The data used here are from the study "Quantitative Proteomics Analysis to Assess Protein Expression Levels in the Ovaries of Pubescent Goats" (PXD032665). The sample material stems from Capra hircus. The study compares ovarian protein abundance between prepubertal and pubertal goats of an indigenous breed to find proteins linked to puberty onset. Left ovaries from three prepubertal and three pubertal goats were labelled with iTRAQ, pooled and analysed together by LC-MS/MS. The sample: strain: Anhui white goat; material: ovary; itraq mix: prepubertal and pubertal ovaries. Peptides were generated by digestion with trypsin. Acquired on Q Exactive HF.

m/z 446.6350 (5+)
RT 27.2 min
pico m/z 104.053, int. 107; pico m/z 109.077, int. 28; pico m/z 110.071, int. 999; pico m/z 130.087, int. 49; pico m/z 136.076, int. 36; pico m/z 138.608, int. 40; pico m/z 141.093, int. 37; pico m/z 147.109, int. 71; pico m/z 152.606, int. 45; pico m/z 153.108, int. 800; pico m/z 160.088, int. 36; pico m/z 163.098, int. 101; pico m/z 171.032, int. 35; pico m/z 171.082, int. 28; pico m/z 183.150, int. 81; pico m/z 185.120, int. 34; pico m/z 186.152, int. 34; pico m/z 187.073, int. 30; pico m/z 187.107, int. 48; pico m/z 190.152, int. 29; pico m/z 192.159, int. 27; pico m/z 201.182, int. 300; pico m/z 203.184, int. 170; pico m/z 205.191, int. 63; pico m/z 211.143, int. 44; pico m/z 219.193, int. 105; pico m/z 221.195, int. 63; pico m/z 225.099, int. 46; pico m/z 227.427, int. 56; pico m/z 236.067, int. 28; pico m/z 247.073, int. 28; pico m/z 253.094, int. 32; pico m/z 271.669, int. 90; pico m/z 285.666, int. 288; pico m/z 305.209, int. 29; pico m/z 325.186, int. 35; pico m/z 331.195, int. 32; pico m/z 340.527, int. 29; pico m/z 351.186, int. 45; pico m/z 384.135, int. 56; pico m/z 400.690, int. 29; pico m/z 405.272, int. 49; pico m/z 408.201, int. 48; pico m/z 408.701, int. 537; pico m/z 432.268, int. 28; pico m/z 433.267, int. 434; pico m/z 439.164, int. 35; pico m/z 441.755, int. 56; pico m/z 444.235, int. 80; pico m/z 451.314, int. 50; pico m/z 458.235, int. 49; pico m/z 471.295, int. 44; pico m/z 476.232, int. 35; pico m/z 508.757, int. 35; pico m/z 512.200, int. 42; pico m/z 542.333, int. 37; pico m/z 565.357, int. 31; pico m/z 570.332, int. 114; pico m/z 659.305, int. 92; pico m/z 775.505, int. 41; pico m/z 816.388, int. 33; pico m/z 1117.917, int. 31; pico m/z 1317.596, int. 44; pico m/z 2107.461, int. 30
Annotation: [(451.314, "y1"), (565.357, "y2"), (433.267, "b1"), (570.332, "b2"), (285.666, "b2(2+)"), (351.186, "b3(2+)"), (816.388, "b4"), (408.701, "b4(2+)"), (458.235, "b5(2+)"), (508.757, "b6(2+)"), (1317.596, "b9"), (659.305, "b9(2+)"), (405.272, "a1"), (542.333, "a2"), (183.150, "internal PL-CO"), (211.143, "internal PL"), (247.073, "internal MD"), (253.094, "internal DH"), (325.186, "internal PLN"), (104.053, "imm M"), (110.071, "imm H"), (305.209, "whole tag")]
Candidate: [iTRAQ8plex]-QHMDVTGEDHPLNK[iTRAQ8plex] [0.99]
Chemical formula: C81[13C]14H153N27[15N]2O30S
Calculated mass: 2228.1469 Da
Mass error: -3.7 ppm
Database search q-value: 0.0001
Order taken from the database: G7-D9, H10-L12